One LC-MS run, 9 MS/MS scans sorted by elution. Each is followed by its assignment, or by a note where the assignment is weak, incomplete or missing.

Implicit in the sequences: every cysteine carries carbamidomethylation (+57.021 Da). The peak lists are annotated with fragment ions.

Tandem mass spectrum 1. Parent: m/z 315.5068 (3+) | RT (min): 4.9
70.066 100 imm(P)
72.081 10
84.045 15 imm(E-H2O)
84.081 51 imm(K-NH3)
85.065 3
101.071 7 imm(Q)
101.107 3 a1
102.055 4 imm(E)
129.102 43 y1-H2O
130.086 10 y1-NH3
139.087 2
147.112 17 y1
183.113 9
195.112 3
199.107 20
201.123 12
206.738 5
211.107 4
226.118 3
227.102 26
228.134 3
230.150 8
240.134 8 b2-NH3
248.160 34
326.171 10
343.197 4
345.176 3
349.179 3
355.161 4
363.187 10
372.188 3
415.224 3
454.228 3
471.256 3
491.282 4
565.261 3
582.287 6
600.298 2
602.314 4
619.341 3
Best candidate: KQSLEPDK
Match probability: 0.50

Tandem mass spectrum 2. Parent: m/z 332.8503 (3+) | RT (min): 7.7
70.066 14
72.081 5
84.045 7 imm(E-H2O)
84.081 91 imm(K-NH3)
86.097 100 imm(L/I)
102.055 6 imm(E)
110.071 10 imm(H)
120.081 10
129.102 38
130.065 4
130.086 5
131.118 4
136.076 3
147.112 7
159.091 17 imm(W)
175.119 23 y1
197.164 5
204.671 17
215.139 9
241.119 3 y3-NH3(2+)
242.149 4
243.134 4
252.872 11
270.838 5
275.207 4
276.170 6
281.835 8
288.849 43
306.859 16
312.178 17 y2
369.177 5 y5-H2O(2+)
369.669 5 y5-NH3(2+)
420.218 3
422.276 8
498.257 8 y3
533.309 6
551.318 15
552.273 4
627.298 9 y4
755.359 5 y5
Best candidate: KIQEWHR
Match probability: 0.99
Calculated mass: 995.5301 Da
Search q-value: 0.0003

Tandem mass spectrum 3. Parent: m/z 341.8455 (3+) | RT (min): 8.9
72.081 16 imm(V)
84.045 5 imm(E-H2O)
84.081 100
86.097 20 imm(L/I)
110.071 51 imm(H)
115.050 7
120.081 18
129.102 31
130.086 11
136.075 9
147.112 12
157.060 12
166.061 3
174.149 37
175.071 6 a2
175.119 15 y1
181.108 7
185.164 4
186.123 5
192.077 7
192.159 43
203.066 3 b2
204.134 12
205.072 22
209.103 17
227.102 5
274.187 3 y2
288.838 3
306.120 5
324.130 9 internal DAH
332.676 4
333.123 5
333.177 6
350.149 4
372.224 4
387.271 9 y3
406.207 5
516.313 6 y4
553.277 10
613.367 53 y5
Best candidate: SDAHPELVR
Match probability: 0.99
Calculated mass: 1022.5145 Da
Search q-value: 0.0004
From protein: KN motif and ankyrin repeat domain-containing protein 2 (Kank2, Q8BX02)
Residues: 626-634
Species: Mus musculus

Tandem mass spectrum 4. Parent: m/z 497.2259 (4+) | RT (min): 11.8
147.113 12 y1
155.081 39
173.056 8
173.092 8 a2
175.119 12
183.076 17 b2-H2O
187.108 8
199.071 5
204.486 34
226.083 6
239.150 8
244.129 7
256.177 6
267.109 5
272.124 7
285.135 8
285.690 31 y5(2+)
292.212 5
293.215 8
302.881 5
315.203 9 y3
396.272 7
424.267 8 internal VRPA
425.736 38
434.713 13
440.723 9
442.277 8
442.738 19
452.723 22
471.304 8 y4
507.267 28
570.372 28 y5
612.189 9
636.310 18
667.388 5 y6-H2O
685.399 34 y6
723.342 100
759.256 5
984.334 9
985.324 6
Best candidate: EAENFHEDDDVDVRPAK
Match probability: 0.90
Calculated mass: 1984.8763 Da
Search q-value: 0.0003
From protein: Nexilin (Nexn, Q7TPW1)
Residues: 416-432
Species: Mus musculus

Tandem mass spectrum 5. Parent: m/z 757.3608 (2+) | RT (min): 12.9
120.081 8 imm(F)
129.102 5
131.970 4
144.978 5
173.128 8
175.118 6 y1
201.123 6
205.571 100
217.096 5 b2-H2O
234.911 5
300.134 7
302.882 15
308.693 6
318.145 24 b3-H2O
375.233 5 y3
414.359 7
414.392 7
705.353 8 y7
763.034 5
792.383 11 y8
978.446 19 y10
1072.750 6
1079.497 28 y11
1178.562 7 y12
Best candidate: FSTVTGESGSADTVR
Match probability: 0.99
Calculated mass: 1512.7056 Da
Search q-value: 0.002
From protein: Catalase (Cat, P24270)
Residues: 113-127
Species: Mus musculus

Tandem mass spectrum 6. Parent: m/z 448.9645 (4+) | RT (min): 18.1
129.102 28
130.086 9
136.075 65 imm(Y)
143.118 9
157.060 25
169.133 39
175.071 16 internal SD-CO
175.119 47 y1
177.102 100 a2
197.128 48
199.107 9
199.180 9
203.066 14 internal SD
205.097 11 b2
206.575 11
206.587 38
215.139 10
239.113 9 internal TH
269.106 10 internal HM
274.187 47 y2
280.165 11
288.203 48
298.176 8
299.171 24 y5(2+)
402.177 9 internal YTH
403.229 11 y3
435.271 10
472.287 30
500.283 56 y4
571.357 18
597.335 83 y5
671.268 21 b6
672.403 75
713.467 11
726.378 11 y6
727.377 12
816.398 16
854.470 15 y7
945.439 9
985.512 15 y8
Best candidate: GFSDYTHMKEPPEVR
Match probability: 0.99
Calculated mass: 1791.8250 Da
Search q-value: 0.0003
From protein: Nebulette (Nebl, Q0II04)
Residues: 135-149
Species: Mus musculus

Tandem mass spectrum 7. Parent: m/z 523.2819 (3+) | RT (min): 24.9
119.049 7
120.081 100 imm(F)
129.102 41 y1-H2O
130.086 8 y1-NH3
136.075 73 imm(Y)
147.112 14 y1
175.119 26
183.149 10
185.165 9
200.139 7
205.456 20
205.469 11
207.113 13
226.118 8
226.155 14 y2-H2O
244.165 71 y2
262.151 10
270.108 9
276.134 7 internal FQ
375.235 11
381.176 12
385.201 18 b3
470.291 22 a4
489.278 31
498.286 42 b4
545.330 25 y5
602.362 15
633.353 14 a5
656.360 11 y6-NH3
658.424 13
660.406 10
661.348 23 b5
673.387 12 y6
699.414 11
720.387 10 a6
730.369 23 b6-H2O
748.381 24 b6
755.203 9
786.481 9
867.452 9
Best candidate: RPMLYSFQTSLPK
Match probability: 0.99
Calculated mass: 1566.8228 Da
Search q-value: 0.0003
From protein: Carnitine O-palmitoyltransferase 1, muscle isoform (Cpt1b, Q924X2)
Residues: 163-175
Species: Mus musculus

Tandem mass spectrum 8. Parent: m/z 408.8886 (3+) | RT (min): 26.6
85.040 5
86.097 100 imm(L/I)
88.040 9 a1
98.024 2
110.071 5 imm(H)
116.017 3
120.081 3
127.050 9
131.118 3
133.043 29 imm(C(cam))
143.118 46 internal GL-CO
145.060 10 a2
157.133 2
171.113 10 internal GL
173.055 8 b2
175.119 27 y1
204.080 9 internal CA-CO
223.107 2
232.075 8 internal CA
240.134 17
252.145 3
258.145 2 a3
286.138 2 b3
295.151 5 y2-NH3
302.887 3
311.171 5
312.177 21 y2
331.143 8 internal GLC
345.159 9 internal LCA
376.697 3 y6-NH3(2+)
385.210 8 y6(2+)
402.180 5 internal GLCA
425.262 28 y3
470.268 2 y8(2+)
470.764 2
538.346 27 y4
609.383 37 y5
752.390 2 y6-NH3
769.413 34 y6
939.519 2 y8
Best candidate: DGLGLCALIHR
Match probability: 0.99
Calculated mass: 1223.6445 Da
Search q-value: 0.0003
From protein: Alpha-actinin-2 (Actn2, Q9JI91)
Residues: 182-192
Species: Mus musculus

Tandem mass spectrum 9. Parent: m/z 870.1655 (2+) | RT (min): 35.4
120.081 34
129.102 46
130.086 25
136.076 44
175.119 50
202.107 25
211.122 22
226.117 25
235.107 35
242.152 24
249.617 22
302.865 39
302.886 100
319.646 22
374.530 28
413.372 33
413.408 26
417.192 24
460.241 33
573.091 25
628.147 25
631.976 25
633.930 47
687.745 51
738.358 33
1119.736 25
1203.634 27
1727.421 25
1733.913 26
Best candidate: unassigned

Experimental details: Sample from Mus musculus. Sample details: genotype: wild type; treatment: IgG control pull-down. Digestion: trypsin. Spectra from Q Exactive, fragmentation method HCD.